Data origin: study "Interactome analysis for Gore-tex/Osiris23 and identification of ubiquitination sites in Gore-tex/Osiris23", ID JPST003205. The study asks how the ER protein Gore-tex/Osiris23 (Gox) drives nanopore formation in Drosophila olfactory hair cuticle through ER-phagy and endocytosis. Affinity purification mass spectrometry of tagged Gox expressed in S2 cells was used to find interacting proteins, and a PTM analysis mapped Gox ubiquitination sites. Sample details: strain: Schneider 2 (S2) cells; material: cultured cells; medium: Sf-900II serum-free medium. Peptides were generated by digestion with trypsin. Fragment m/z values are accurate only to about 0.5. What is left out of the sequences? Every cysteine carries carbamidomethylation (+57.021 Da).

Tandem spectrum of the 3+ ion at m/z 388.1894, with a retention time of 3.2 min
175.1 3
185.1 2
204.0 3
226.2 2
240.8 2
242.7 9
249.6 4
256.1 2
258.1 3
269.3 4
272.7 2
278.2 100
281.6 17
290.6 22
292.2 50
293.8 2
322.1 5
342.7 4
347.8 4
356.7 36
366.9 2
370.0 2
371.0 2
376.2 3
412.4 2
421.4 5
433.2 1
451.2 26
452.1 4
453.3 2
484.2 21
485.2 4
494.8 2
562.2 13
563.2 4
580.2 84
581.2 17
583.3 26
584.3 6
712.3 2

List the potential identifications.
TREPVEEM[Oxidation]R
Reliability: near certain, 99%

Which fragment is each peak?
y1 175.1; b4 2+ 242.7; b2 258.1; y4-H2O 2+ 281.6; y4 2+ 290.6; b5 2+ 292.2; y2 322.1; b6 2+ 356.7; b7 2+ 421.4; y3 451.2; y3 iso1 452.1; b4 484.2; b4 iso1 485.2; b8 2+ 494.8; y4-H2O 562.2; y4 580.2; y4 iso1 581.2; b5 583.3; b5 iso1 584.3; b6 712.3

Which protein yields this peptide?
RH72958p (Dmel\CG2076, Q9VZ34), residues 50 to 58.